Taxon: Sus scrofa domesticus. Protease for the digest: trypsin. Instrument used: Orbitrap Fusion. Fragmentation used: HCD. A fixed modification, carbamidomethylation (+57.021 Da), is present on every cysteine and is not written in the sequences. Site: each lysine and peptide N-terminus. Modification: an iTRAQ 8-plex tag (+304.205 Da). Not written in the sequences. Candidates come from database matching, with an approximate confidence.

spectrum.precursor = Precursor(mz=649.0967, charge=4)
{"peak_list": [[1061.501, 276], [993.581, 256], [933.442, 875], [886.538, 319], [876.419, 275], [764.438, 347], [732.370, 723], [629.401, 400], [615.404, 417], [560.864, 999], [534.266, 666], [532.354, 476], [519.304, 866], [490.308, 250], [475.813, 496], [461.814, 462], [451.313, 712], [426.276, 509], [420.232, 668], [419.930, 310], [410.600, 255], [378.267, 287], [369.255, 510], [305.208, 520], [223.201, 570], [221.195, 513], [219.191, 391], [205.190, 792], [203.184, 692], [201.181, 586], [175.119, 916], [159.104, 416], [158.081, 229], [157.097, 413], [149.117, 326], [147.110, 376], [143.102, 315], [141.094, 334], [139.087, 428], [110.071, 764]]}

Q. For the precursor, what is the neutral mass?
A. 2592.358 Da, the result of (m/z minus 1.00728) times 4.

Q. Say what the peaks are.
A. {"y1": 175.119, "y4": 534.266, "y6": 732.370, "y8": 876.419, "y9": 933.442, "y10": 1061.501, "b1++": 369.255, "b2++": 426.276, "b3++": 475.813, "b4++": 532.354, "b5++": 560.864, "b6++": 629.401, "b6+++": 419.930, "immonium H": 110.071}

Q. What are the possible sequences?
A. KNVLGHM(ox)QQGGSPTPFDR
Reliability: 99%